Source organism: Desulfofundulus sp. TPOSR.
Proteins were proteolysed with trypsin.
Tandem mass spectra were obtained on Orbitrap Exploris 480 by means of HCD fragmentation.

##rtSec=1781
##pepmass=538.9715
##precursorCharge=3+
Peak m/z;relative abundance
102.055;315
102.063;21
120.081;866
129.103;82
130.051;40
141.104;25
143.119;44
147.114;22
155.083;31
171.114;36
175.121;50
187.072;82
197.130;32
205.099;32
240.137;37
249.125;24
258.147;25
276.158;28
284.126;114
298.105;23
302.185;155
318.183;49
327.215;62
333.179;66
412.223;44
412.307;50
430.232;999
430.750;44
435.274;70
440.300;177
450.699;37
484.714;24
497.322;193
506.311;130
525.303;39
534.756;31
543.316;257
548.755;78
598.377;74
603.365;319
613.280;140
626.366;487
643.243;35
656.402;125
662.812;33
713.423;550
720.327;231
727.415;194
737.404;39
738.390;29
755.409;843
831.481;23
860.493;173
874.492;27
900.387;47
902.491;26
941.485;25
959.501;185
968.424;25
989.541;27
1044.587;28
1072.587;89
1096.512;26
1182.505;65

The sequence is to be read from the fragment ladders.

Converting the precursor at m/z 538.9715 (3+) to neutral mass gives 1613.893 Da.

For the y series, read from the C-terminus and start from water plus a proton (19.018):
y1 147.114: +128.096 = K
y2 276.158: +129.044 = E
y3 333.179: +57.021 = G
y4 430.232: +97.053 = P
y5 543.316: +113.084 = L/I
y6 656.402: +113.086 = L/I
y7 713.423: +57.021 = G
y8 860.493: +147.070 = F
y9 989.541: +129.048 = E
From the last y ion to the whole peptide (MH+): 625.36 = an unresolved gap

b series, N-terminal residue first, counted from a proton (1.007):
b? 327.215: +326.208 = an unresolved gap
b? 440.300: +113.085 = L/I
b? 497.322: +57.022 = G
b? 626.366: +129.044 = E
b? 755.409: +129.043 = E
b? 959.501: +204.092 = a gap (could be F + G, in either order)
b? 1072.587: +113.086 = L/I

Partial sequence: [326.208]LGEEFGLLPGEK. L = Leu or Ile.

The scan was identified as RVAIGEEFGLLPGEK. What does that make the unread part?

326.208 = RVA (calculated 326.207)
The peptide's calculated mass is 1613.878 Da.

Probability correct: 99%
Fragment ions: {"147.114": "y1+", "276.158": "y2+", "333.179": "y3+", "430.232": "y4+", "543.316": "y5+", "656.402": "y6+", "713.423": "y7+", "860.493": "y8+", "430.750": "y8++", "989.541": "y9+", "327.215": "b3+", "440.300": "b4+", "497.322": "b5+", "626.366": "b6+", "755.409": "b7+", "959.501": "b9+", "1072.587": "b10+", "129.103": "y1-H2O+", "258.147": "y2-H2O+", "412.223": "y4-H2O+", "525.303": "y5-H2O+", "737.404": "b7-H2O+", "941.485": "b9-H2O+", "412.307": "a4+", "727.415": "a7+", "1044.587": "a10+", "143.119": "VA-CO internal", "155.083": "PG internal", "171.114": "VA internal", "187.072": "GE internal", "205.099": "FG internal", "284.126": "PGE internal", "318.183": "FGL internal", "102.055": "Imm-E", "120.081": "Imm-F"}